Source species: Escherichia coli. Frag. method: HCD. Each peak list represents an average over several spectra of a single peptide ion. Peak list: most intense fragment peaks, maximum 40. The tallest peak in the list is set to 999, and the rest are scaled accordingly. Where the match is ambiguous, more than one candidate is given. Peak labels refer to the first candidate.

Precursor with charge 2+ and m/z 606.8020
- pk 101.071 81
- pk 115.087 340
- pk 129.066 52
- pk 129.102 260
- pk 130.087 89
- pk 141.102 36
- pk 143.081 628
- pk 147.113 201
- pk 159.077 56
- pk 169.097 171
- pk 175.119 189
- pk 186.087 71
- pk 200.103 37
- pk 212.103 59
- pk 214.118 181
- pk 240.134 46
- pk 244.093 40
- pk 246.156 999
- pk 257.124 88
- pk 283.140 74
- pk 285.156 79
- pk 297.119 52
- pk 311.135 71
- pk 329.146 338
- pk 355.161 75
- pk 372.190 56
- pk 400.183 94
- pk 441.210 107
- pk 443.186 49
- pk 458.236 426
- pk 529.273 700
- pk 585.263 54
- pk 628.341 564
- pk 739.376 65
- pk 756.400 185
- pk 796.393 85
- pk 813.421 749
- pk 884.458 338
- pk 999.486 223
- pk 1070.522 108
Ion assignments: 101.071 -> immonium Q | 115.087 -> a2 | 129.066 -> internal AG | 141.102 -> internal AP-CO | 143.081 -> b2 | 169.097 -> internal AP | 175.119 -> y1 | 186.087 -> internal GQ | 214.118 -> b3 | 244.093 -> internal DAG | 246.156 -> y2 | 257.124 -> internal AGQ | 285.156 -> internal GQV | 311.135 -> b4-H2O | 329.146 -> b4 | 355.161 -> internal APDA | 372.190 -> a5 | 400.183 -> b5 | 441.210 -> y4-NH3 | 458.236 -> y4 | 529.273 -> y5 | 585.263 -> b7 | 628.341 -> y6 | 739.376 -> y7-NH3 | 756.400 -> y7 | 796.393 -> y8-NH3 | 813.421 -> y8 | 884.458 -> y9 | 999.486 -> y10 | 1070.522 -> y11
Leading candidate: AAADAGQVAPDAR 0.99
Modifications: none | Molecular formula: C49H81N17O19 | Calculated monoisotopic mass: 1211.5895 Da | Backbone bonds with an ion: 10 of 12 | Stretches of unproven order: P10-D11